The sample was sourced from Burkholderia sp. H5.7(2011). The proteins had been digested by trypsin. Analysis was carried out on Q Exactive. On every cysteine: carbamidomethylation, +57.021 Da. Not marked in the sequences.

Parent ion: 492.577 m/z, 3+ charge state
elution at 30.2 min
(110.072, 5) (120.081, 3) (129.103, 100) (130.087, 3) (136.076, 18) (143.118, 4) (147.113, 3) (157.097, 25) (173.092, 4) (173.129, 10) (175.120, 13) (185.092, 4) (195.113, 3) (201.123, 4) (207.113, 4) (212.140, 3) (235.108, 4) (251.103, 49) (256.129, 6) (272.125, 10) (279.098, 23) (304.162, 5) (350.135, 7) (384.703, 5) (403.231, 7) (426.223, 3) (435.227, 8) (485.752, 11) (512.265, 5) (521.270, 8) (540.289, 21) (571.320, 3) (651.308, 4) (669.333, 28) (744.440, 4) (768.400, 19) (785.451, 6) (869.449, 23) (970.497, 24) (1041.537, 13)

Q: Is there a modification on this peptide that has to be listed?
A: No, there is none to report.

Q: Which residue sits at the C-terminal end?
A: Arginine, symbol R.

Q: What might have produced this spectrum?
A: GVDYATTVEHVER (confidence 0.99)

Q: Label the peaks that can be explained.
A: 129.103 is a2; 251.103 is internal DY-CO; 669.333 is y5; 157.097 is b2; 970.497 is y8; 279.098 is internal DY; 869.449 is y7; 540.289 is y4; 768.400 is y6; 136.076 is Imm-Y; 1041.537 is y9; 175.120 is y1; 485.752 is y8++; 272.125 is b3; 173.129 is internal TV-CO; 521.270 is y9++; 435.227 is y7++; 350.135 is internal DYA; 403.231 is y3; 304.162 is y2; 110.072 is Imm-H; 512.265 is y9-H2O++; 384.703 is y6++; 201.123 is internal TV; 207.113 is internal YA-CO; 651.308 is b12++; 173.092 is internal AT; 235.108 is internal YA; 426.223 is y7-H2O++

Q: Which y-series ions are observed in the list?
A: y1, y2, y3, y4, y5, y6, y7, y8 and y9.

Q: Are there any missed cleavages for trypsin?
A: No, none.

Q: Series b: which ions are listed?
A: b2, b3 and b12.

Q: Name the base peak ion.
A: It is a2 at m/z 129.103: the first 2 residues (GV), charge 1+, minus CO.